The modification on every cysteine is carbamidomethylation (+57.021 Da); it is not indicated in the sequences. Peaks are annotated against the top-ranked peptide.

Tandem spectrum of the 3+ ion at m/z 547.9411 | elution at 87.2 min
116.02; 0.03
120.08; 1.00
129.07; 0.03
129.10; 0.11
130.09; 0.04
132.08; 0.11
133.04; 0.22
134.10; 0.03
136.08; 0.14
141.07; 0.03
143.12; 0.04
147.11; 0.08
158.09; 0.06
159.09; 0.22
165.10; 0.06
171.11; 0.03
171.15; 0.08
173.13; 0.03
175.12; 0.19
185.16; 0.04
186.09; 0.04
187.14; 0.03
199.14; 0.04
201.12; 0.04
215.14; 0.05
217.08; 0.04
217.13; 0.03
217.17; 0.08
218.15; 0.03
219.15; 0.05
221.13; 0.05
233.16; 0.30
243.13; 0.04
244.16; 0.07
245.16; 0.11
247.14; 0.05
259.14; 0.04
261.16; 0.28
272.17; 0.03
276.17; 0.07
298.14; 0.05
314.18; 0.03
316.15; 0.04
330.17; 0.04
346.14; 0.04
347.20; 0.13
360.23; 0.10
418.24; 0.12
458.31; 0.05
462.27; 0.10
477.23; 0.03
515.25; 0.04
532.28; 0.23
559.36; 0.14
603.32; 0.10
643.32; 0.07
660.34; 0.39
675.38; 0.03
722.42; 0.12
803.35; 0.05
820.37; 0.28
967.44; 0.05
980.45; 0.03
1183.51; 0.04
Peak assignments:
y1 +R: 175.12
y2 +T: 276.17
y3 +A: 347.20
y4 +A: 418.24
y5 +N: 532.28
y6 +A: 603.32
y7 +G: 660.34
y8 +C: 820.37
y9 +F: 967.44
y11 +DT: 1183.51
b2 +LF: 261.16
b3 +V: 360.23
y1-NH3: 158.09
y2-NH3: 259.14
y3-NH3: 330.17
y3-H2O²⁺: 165.10
y5-NH3: 515.25
y7-NH3: 643.32
y8-NH3: 803.35
a2: 233.16
int. GA: 129.07
int. VV-CO: 171.15
int. AN: 186.09
int. VV: 199.14
int. FV-CO: 219.15
int. FV: 247.14
int. VDT-H2O: 298.14
int. VDT: 316.15
imm F: 120.08
imm C(cam): 133.04
Interpretation: LFVVDTFCGANAATR (0.99)
PTMs: only the fixed ones | Monoisotopic mass: 1640.7981 Da | Precursor error: +2.1 ppm | Intensity explained: 67% | Backbone bonds with an ion: 12 of 14 | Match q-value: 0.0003 | Precursor neutral mass: 1640.801 Da

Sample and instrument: Experimental condition: organism: human gut metagenome; material: feces. The enzyme used for digestion was trypsin. Measurements were performed with Q Exactive HF as the instrument.